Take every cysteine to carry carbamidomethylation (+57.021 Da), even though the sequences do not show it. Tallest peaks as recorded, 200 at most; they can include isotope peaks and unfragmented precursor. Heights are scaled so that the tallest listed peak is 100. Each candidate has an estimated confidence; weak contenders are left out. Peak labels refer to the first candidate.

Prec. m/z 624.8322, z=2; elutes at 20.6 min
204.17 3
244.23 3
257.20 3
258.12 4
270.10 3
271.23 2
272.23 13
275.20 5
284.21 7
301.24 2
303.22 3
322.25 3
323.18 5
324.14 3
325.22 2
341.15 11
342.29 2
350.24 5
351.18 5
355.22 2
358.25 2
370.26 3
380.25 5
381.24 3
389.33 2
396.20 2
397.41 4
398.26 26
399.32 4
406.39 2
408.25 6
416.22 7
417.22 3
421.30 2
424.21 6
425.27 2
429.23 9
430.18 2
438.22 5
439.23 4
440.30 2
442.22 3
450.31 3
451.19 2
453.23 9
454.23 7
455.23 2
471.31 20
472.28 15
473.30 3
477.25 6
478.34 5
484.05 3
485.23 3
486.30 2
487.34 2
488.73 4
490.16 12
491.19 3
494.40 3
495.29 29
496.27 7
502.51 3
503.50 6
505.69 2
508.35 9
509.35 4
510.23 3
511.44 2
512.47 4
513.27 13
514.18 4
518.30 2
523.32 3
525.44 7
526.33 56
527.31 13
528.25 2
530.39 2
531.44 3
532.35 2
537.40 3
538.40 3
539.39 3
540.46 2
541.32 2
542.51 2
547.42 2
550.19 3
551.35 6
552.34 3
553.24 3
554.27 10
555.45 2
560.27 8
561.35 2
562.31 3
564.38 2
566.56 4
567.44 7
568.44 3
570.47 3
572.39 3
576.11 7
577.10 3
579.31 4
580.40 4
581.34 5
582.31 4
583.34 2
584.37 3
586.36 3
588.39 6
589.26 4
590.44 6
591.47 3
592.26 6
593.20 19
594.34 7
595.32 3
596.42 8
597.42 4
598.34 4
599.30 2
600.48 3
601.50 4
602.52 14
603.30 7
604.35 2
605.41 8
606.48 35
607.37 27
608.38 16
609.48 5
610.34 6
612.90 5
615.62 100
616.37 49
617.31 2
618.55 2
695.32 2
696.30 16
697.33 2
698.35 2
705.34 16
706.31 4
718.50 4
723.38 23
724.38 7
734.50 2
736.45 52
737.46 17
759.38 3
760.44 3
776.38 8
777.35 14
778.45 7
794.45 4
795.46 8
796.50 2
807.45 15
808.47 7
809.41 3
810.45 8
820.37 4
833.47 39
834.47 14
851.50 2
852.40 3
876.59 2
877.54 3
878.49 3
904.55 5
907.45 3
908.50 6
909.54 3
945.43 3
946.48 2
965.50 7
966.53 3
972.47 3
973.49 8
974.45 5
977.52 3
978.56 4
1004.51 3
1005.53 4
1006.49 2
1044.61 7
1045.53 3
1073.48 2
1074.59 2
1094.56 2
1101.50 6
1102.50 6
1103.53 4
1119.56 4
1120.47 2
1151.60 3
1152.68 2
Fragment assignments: {"275.20": "y2", "429.23": "y4", "526.33": "y5", "736.45": "y7", "833.47": "y8", "904.55": "y9", "453.23": "y9^2", "596.42": "y12^2", "416.22": "b5", "513.27": "b6", "723.38": "b8", "508.35": "y5-H2O", "1044.61": "y11-H2O", "398.26": "b5-H2O", "495.29": "b6-H2O", "705.34": "b8-H2O", "615.62": "parent-H2O^2", "399.32": "b5-H2O M+1", "430.18": "y4 M+1", "496.27": "b6-H2O M+1", "514.18": "b6 M+1", "527.31": "y5 M+1", "706.31": "b8-H2O M+1", "724.38": "b8 M+1", "737.46": "y7 M+1", "834.47": "y8 M+1"}
Peptide call: GEGTAPLPPPGQK
Confidence in the match: 98%
Modifications: none
Formula: C55H89N15O18
Precursor mass error: -0.9 ppm
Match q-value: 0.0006
Neutral mass: 1247.650 Da

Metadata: Experimental condition: run type: standard; material: synthetic tryptic peptide pool. Precursors were fragmented using CID; instrument: Orbitrap Fusion ETD. Fragment tolerance: 0.5 m/z. Sample: chemically synthesised peptides.